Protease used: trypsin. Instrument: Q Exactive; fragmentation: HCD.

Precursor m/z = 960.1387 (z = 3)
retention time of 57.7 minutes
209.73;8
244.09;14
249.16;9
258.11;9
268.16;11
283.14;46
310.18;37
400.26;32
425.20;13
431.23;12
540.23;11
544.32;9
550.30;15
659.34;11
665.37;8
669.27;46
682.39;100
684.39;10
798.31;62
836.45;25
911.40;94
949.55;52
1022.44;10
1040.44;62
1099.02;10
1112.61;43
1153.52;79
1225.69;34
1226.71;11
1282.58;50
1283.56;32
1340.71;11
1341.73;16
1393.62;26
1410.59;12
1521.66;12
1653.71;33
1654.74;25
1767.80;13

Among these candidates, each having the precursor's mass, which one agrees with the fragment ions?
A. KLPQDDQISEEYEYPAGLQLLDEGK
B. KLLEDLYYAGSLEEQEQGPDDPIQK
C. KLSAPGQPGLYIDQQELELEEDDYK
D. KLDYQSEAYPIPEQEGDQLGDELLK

Choice C, KLSAPGQPGLYIDQQELELEEDDYK. Matched b and y ions: 0 for A, 0 for B, 19 for C and 0 for D.

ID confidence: 0.99
Marked peaks: 310.18 = y2 | 425.20 = y3 | 540.23 = y4 | 669.27 = y5 | 798.31 = y6 | 911.40 = y7 | 1040.44 = y8 | 1153.52 = y9 | 1282.58 = y10 | 1653.71 = y13 | 1099.02 = y18(2+) | 400.26 = b4 | 249.16 = b5(2+) | 682.39 = b7 | 836.45 = b9 | 949.55 = b10 | 1112.61 = b11 | 1225.69 = b12 | 1340.71 = b13 | 1022.44 = y8-H2O | 1521.66 = y12-NH3 | 665.37 = b7-NH3 | 244.09 = internal DQ | 258.11 = internal QE | 268.16 = internal PGL | 283.14 = internal PGQ | 431.23 = internal PGLY | 544.32 = internal PGLYI | 550.30 = internal PGQPGL | 659.34 = internal PGLYID